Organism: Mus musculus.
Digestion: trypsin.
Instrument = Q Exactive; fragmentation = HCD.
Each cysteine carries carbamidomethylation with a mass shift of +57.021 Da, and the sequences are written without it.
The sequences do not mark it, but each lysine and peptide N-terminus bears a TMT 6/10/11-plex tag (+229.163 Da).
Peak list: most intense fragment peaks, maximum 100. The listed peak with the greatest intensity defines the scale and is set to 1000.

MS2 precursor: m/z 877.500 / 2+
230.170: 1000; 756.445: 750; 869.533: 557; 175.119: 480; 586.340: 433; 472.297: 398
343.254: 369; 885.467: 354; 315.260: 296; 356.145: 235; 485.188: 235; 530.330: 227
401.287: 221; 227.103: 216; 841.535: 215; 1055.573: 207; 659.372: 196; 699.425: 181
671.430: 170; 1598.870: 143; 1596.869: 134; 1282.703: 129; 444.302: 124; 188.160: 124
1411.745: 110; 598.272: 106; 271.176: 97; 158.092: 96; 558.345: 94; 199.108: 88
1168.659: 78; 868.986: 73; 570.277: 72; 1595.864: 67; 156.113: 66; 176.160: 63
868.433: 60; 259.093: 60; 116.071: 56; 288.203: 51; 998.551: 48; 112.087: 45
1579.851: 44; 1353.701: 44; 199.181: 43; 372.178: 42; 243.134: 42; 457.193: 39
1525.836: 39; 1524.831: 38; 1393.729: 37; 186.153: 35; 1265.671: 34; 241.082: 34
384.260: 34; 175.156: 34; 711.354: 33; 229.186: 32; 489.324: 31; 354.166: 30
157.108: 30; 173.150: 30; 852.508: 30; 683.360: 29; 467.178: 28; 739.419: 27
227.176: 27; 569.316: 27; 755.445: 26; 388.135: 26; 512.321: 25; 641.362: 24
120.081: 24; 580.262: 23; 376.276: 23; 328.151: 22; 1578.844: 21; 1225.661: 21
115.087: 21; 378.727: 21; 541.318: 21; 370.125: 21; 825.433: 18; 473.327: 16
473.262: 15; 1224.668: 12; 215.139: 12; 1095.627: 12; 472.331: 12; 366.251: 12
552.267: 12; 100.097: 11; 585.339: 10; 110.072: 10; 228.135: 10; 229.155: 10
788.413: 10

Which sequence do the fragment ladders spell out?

The precursor ion (m/z 877.500, charge 2+) has a neutral mass of 1752.985 Da.

y series, C-terminal end first, starting from the mass of water plus a proton (19.018):
y1 175.119: +156.101 = R
y2 288.203: +113.084 = L/I
y3 401.287: +113.084 = L/I
y4 530.330: +129.043 = E
y5 659.372: +129.042 = E
y6 788.413: +129.041 = E
y7 885.467: +97.054 = P
y8 998.551: +113.084 = L/I
y9 1055.573: +57.022 = G
y10 1168.659: +113.086 = L/I
y11 1282.703: +114.044 = N
y12 1411.745: +129.042 = E
Remainder from the last y ion to MH+: 342.25 = L/I with the terminal +229.16

Beginning at a proton (1.007), read the b ions from the N-terminus:
b1 343.254: +342.247 = L/I with the terminal +229.16
b2 472.297: +129.043 = E
b3 586.340: +114.043 = N
b4 699.425: +113.085 = L/I
b5 756.445: +57.020 = G
b6 869.533: +113.088 = L/I
b8 1095.627: +226.094 = a mass that would fit E + P
b9 1224.668: +129.041 = E
b10 1353.701: +129.033 = E
Last b -> MH+ - H2O (whole peptide): 382.28 = an unresolved gap

Peptide match LENLGIPEEELLR; calc. mass 1752.982 Da. Note that the steps do not separate L from I.

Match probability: 0.99
Peak labels: 175.119 -> y1, 288.203 -> y2, 401.287 -> y3, 530.330 -> y4, 659.372 -> y5, 788.413 -> y6, 885.467 -> y7, 998.551 -> y8, 1055.573 -> y9, 1168.659 -> y10, 1282.703 -> y11, 1411.745 -> y12, 343.254 -> b1, 472.297 -> b2, 586.340 -> b3, 699.425 -> b4, 756.445 -> b5, 869.533 -> b6, 1095.627 -> b8, 1224.668 -> b9, 1353.701 -> b10, 157.108 -> y1-H2O, 158.092 -> y1-NH3, 271.176 -> y2-NH3, 384.260 -> y3-NH3, 512.321 -> y4-H2O, 641.362 -> y5-H2O, 868.433 -> y7-NH3, 1265.671 -> y11-NH3, 1393.729 -> y12-H2O, 569.316 -> b3-NH3, 739.419 -> b5-NH3, 852.508 -> b6-NH3, 315.260 -> a1, 444.302 -> a2, 558.345 -> a3, 671.430 -> a4, 841.535 -> a6, 868.986 -> parent-NH3²⁺, 199.108 -> internal-PE-CO, 199.181 -> internal-LL-CO, 215.139 -> internal-EL-CO, 227.103 -> internal-PE, 227.176 -> internal-LL, 228.135 -> internal-NL, 241.082 -> internal-EE-H2O, 243.134 -> internal-EL, 259.093 -> internal-EE, 354.166 -> internal-EEL-H2O, 356.145 -> internal-PEE, 370.125 -> internal-EEE-H2O, 372.178 -> internal-EEL, 388.135 -> internal-EEE, 485.188 -> internal-PEEE, 598.272 -> internal-PEEEL, 711.354 -> internal-PEEELL, 112.087 -> imm(R-NH3), 230.170 -> cleaved tag